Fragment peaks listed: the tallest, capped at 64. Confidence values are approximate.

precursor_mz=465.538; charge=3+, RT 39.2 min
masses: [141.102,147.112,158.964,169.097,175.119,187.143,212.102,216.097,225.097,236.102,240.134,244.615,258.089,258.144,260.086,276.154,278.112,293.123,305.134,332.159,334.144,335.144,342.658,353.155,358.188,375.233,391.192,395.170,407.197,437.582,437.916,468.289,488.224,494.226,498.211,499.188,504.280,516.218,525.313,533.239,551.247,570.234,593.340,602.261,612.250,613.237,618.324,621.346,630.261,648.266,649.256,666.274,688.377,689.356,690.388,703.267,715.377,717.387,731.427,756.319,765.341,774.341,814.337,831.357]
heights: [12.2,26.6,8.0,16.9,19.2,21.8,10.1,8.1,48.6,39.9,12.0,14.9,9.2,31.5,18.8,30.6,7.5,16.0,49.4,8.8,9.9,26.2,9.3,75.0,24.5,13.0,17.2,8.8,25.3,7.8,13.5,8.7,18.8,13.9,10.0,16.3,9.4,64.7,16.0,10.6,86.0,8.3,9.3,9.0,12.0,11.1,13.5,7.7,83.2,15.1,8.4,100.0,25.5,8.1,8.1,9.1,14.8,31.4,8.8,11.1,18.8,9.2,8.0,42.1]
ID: HSQYNVDGSMEK
Est. probability: 99%
Modifications: none
Explained intensity: 55%
Bond coverage: 10 of 11
Protein match: Serine/threonine-protein phosphatase PGAM5, mitochondrial (Pgam5, Q562B5)
Organism: Rattus norvegicus
Order not shown by the fragments: H1-S2
What each peak is: y1 147.112, y2 276.154, y3 407.197, y4 494.226, y5 551.247, y6 666.274, y7 765.341, b2 225.097, b3 353.155, b4 516.218, b5 630.261, y2-H2O 258.144, y5-H2O 533.239, y6-H2O 648.266, b3-H2O 335.144, b4-H2O 498.211, b4-NH3 499.188, b5-H2O 612.250, b5-NH3 613.237, a4 488.224, internal SQ 216.097, internal DGS 260.086, internal YN 278.112

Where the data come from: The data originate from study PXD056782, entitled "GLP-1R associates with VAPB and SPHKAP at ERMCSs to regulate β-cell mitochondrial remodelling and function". Biological source: Rattus norvegicus. Recorded for this sample: material: beta cell line (insulinoma cells); extract: anti-FLAG co-immunoprecipitate, on-bead tryptic digest. Protein digestion was performed with trypsin. Instrument: Q Exactive (fragmentation by HCD).